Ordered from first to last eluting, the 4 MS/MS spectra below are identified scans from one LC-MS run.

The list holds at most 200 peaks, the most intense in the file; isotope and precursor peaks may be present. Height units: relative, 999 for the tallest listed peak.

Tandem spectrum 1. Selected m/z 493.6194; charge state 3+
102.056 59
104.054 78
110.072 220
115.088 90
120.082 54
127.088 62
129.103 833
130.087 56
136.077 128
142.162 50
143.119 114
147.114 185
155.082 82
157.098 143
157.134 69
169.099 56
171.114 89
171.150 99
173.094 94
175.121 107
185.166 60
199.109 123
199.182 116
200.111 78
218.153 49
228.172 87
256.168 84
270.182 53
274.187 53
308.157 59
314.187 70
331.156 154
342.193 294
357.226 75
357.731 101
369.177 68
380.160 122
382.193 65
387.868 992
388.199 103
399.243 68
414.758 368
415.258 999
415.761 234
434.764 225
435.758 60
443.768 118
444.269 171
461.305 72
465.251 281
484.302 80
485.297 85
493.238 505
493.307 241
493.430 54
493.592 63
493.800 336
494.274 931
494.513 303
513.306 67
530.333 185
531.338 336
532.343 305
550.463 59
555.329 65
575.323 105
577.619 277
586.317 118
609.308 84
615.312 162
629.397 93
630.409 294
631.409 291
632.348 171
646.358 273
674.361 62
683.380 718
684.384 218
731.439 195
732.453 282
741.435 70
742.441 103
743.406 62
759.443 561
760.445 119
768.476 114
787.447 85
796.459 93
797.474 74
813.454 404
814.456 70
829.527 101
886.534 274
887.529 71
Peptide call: LRGVEQLPPAEAAK
Confidence in the match: 0.90
Fragment annotation:
129.103,y1-18
683.380,b6
342.193,b6^2
684.384,b6 iso1
147.114,y1
586.317,y6
796.459,b7
555.329,b5
127.088,b2-17^2
674.361,y13-18^2
102.056,imm. E
130.087,y1-17
218.153,y2

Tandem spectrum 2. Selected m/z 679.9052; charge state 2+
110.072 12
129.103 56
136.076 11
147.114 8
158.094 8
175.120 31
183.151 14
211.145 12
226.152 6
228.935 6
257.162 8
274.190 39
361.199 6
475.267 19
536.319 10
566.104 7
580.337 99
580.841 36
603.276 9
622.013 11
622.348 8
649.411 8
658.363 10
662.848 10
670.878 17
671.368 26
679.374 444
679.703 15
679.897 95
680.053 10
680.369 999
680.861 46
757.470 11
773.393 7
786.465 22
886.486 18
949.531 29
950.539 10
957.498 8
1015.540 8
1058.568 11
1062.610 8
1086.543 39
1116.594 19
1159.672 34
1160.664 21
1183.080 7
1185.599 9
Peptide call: AKPIYHLYVVR
Confidence in the match: 0.98
Fragment annotation:
580.337,y9^2
274.190,y2
580.841,y9^2 iso1
1159.672,y9
175.120,y1
949.531,y7
786.465,y6
475.267,y7^2
183.151,int(PI-28)
211.145,int(PI)
110.072,imm. H
136.076,imm. Y
950.539,y7 iso1
536.319,y4
257.162,y2-17
1062.610,y8
649.411,y5
158.094,y1-17
Likely also present: SRTEEAVLAEVR [z=2] - b5 603.276, b9 957.498, y9 1015.540, b10 1086.543, y10 1116.594

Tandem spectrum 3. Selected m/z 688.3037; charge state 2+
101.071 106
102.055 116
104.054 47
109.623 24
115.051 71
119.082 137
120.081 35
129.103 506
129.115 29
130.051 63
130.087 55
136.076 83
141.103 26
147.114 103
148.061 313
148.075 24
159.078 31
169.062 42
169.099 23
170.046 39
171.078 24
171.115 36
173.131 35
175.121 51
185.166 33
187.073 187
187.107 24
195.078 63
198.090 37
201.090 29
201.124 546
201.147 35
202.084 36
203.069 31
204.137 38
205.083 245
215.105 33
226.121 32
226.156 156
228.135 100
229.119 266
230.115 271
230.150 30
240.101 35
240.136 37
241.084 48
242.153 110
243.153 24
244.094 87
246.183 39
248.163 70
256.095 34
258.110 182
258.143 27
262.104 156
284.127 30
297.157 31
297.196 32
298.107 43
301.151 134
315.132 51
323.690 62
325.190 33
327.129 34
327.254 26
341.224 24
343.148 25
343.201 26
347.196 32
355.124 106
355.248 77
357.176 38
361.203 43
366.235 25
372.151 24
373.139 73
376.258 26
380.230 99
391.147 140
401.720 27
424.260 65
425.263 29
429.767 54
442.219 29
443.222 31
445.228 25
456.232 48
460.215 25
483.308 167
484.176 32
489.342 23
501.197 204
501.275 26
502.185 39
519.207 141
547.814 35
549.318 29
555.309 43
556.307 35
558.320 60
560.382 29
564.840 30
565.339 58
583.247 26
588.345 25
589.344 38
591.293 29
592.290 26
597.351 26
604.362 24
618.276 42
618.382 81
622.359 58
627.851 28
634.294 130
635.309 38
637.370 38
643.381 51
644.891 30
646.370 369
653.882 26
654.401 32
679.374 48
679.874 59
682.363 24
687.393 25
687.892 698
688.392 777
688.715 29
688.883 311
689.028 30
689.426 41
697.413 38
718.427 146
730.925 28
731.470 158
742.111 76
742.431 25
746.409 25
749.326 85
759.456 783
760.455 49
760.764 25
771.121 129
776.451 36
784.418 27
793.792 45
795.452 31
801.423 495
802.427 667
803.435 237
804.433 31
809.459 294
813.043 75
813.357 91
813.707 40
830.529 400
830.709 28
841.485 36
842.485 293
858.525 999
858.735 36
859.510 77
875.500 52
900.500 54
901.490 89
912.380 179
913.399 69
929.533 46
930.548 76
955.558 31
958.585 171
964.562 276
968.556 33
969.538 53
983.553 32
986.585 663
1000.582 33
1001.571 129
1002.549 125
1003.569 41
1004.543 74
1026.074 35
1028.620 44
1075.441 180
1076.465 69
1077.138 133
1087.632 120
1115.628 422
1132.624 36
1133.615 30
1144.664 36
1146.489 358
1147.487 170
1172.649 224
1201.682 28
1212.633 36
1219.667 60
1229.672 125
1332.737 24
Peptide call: TQAYYDSGEWR
Confidence in the match: 0.90
Fragment annotation:
1146.489,y9
230.115,b2
1075.441,y8
912.380,y7
1147.487,y9 iso1
301.151,b3
634.294,y5
102.055,imm. E
101.071,imm. Q
749.326,y6
136.076,imm. Y
175.121,y1
361.203,y2
284.127,b3-17
129.115,imm. R

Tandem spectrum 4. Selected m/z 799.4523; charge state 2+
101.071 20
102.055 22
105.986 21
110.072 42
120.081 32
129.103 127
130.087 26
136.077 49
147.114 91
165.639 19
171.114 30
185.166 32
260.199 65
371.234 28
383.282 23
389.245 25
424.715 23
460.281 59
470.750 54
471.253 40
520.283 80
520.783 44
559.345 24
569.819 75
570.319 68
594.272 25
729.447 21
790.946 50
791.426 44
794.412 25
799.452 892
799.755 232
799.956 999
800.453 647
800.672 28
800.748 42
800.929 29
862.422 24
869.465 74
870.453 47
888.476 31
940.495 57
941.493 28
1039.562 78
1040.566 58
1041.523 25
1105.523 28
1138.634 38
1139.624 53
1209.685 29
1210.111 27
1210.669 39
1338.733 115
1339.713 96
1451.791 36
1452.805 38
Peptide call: RGIEQAVDAVVAELK
Confidence in the match: 0.99
Fragment annotation:
799.956,prec^2 iso1
799.452,prec^2
800.453,prec^2 iso2
129.103,y1-18
147.114,y1
520.283,b10^2
1039.562,b10
569.819,b11^2
869.465,b8
570.319,b11^2 iso1
260.199,y2
460.281,y4
1040.566,b10 iso1
940.495,b9
470.750,b9^2
790.946,prec-17^2
520.783,b10^2 iso1
471.253,b9^2 iso1
1452.805,b14 iso1
1138.634,b11
1451.791,b14
171.114,int(GI)
371.234,y3-18
941.493,b9 iso1
130.087,y1-17
389.245,y3
559.345,y5
102.055,imm. E
101.071,imm. Q

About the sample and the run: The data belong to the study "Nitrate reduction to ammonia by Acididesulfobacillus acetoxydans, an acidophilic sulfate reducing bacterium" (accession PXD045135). Sample origin: Acididesulfobacillus acetoxydans. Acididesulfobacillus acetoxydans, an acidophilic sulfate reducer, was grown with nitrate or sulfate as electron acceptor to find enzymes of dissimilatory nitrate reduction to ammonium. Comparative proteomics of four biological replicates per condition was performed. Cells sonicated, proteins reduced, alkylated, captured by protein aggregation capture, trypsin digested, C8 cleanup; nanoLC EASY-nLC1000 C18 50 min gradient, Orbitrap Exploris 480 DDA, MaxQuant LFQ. Conditions of this sample: strain: DSM 29876; material: cells; medium: anoxic basal medium with glycerol and yeast extract; time: mid-exponential phase; treatment: nitrate as electron acceptor (20 mM nitrate). Digestion enzyme: trypsin. Precursors were fragmented using HCD; instrument: Orbitrap Exploris 480.